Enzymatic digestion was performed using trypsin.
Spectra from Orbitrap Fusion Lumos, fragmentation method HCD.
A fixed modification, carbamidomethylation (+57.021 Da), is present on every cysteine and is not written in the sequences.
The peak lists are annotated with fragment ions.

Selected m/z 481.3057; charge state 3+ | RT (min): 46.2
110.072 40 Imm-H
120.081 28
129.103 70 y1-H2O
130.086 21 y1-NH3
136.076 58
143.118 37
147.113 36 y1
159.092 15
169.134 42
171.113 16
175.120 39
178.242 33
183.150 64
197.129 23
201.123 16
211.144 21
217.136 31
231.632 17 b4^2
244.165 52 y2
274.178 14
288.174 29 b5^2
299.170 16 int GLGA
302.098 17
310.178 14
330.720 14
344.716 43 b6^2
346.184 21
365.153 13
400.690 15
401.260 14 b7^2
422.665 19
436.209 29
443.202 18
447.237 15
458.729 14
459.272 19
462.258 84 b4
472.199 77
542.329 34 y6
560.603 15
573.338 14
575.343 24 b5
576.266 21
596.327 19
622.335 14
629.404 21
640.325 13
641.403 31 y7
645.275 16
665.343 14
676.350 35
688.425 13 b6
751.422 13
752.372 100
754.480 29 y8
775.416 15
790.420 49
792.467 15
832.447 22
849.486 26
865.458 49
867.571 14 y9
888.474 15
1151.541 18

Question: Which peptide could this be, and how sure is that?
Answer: ARPHILLVGLGAPK
Reliability: secure, 99%

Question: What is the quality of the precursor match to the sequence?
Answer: Taking 481.3049 as the calculated m/z, the error equals +1.6 ppm.

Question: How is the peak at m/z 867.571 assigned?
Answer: Ion y9 is the peak at m/z 867.571: the last 9 residues (LLVGLGAPK), charge 1+.

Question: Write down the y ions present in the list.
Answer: y1, y2, y6, y7, y8 and y9.

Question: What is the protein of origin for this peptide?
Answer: N-acetylglucosaminyldiphosphoundecaprenol N-acetyl-beta-D-mannosaminyltransferase (Moth_2365, Q2RFZ2), residues 153 to 166 (shared; other genes: 1).